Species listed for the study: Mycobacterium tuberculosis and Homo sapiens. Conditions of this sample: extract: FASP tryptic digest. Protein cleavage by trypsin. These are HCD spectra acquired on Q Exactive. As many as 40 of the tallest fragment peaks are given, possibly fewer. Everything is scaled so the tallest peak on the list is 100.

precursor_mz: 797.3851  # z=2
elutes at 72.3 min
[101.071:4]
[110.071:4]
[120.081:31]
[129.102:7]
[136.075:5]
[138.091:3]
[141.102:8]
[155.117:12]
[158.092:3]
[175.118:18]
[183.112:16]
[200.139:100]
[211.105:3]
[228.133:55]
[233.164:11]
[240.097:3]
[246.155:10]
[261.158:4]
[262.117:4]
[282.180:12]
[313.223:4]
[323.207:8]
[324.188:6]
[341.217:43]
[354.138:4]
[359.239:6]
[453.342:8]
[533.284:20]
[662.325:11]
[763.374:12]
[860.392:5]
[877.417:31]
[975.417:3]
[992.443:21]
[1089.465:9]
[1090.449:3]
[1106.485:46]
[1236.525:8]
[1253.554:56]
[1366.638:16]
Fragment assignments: y1 (175.118) | y2 (246.155) | y3 (359.239) | y4 (533.284) | y5 (662.325) | y6 (763.374) | y7 (877.417) | y8 (992.443) | y9 (1106.485) | y10 (1253.554) | y11 (1366.638) | b2 (228.133) | b3 (341.217) | y1-NH3 (158.092) | y7-NH3 (860.392) | y8-NH3 (975.417) | y9-NH3 (1089.465) | y10-NH3 (1236.525) | b2-NH3 (211.105) | b3-H2O (323.207) | b3-NH3 (324.188) | a2 (200.139) | a3 (313.223) | internal LF-CO (233.164) | internal LF (261.158) | internal FN (262.117) | imm F (120.081)
Suggested sequence: NLLFNDNTEC[+71.0371]LAR [90%]
Mods: propionamide on C10; Elemental formula: C67H108N20O23S; Calculated monoisotopic mass: 1592.7617 Da; Intensity explained: 86%; Bond coverage: 11 of 12; Protein's organism: Homo sapiens; Precursor neutral mass: 1592.756 Da; Order not shown by the fragments: N1-L2